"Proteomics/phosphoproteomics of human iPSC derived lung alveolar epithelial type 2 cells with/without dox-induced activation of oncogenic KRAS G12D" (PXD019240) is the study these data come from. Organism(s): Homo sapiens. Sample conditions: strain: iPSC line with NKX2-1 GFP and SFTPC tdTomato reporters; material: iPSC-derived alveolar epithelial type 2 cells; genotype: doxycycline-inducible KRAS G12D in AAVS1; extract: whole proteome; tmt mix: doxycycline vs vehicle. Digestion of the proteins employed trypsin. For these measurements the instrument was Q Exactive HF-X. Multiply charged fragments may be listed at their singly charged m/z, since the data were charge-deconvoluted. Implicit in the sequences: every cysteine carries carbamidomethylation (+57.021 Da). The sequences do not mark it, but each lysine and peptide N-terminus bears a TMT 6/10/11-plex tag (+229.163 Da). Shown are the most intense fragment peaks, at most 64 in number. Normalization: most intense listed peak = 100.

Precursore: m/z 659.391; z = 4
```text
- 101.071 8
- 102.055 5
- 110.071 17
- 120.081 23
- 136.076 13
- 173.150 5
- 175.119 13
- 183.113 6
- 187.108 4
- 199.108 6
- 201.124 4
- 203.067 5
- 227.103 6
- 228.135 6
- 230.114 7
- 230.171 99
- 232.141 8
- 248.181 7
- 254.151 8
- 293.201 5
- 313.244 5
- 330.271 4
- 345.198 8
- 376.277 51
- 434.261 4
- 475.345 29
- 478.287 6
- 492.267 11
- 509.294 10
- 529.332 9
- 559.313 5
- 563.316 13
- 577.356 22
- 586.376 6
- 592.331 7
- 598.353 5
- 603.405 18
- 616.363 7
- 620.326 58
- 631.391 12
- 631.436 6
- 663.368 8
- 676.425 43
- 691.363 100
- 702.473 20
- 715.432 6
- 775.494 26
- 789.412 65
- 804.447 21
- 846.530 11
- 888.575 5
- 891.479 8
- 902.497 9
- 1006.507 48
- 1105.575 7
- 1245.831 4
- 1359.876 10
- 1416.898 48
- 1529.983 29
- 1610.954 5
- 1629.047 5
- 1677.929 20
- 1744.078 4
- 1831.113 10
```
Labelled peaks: 376.277 (y1), 475.345 (y2), 603.405 (y3), 702.473 (y4), 888.575 (y6), 1245.831 (y7), 1359.876 (y8), 1416.898 (y9), 1529.983 (y10), 1629.047 (y11), 1744.078 (y12), 1831.113 (y13), 345.198 (b1), 492.267 (b2), 620.326 (b3), 691.363 (b4), 804.447 (b5), 891.479 (b6), 1006.507 (b7), 1105.575 (b8), 586.376 (y3-NH3), 592.331 (a3), 663.368 (a4), 183.113 (int IS-H2O), 187.108 (int SV), 201.124 (int IS), 203.067 (int SD), 228.135 (int VQ), 529.332 (int GNK), 616.363 (int GNKS), 101.071 (Imm-Q), 120.081 (Imm-F), 230.171 (whole tag)
Proposed sequence: DFQAISDVIGNKSVVQVK
Match confidence: almost certain
Mods: only the fixed ones; Formula: C110[13C]12H203N26[15N]3O34; Calculated mass: 2633.5361 Da; Explained intensity: 65%; Bonds covered: 16 of 17; Order not shown by the fragments: S13-V14